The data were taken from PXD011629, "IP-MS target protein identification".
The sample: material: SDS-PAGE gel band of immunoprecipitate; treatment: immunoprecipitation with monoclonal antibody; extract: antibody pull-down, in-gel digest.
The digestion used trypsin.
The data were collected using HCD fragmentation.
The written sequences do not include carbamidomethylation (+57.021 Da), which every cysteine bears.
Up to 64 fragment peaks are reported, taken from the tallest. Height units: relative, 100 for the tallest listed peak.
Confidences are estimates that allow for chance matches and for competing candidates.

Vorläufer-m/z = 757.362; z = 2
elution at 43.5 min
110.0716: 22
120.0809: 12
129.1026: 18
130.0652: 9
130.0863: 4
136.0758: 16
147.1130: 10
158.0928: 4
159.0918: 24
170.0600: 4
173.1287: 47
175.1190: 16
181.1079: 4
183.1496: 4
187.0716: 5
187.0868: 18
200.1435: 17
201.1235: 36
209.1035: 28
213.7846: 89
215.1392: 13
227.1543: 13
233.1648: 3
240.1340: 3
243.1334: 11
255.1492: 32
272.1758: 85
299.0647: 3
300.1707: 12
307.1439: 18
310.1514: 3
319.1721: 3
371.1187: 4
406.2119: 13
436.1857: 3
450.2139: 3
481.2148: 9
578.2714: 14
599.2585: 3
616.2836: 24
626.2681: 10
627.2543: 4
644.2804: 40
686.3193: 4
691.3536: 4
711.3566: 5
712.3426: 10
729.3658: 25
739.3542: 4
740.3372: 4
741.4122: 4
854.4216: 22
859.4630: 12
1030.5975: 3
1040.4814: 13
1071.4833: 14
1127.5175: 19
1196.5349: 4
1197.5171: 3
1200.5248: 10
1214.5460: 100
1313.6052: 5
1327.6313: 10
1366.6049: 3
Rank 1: WISSGEYIQMSGR
Certainty: very high
Molecular formula: C66H100N18O21S
Theoretical neutral mass: 1512.7031 Da
Intensity explained: 36%
Bond coverage: 10 of 12
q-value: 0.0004
Precursor neutral mass: 1512.709 Da
Ions assigned:
175.1190 → y1
319.1721 → y3
450.2139 → y4
578.2714 → y5
691.3536 → y6
854.4216 → y7
1040.4814 → y9
1127.5175 → y10
1214.5460 → y11
1327.6313 → y12
300.1707 → b2
158.0928 → y1-NH3
1196.5349 → y11-H2O
1197.5171 → y11-NH3
599.2585 → y11-NH3++
272.1758 → a2
136.0758 → Imm-Y
159.0918 → Imm-W